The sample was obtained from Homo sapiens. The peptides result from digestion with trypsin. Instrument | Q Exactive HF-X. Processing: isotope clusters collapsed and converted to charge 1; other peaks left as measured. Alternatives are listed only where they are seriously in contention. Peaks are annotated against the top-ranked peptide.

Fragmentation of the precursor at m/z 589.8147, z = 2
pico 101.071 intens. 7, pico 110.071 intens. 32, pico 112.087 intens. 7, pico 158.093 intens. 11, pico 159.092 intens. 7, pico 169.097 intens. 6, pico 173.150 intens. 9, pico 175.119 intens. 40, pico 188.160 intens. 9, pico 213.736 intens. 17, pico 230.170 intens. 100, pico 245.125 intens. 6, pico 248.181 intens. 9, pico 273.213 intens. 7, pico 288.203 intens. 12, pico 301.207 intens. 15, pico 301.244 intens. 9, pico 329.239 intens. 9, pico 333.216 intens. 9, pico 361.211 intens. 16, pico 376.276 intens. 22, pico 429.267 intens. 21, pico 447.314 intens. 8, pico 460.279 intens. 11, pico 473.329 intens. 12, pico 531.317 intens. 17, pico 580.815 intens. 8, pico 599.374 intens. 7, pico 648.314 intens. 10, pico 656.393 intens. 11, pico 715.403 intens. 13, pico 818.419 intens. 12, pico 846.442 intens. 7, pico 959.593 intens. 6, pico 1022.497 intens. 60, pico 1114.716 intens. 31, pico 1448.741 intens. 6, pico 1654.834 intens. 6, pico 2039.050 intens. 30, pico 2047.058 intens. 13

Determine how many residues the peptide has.
9 residues long.

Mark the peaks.
230.170 = cleaved tag, 175.119 = y1+, 531.317 = b3+, 361.211 = b1+, 715.403 = b5+, 818.419 = y8+, 460.279 = b2+, 158.093 = y1-NH3+, 648.314 = y6+, 333.216 = a1+, 580.815 = p-H2O++, 846.442 = b6+, 112.087 = imm R-NH3, 245.125 = y2-NH3+

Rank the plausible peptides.
(tmt)-MVAPSMASR, confident, 99%

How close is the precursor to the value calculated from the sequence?
Since the calculated m/z is 589.8148, the error works out to -0.2 ppm.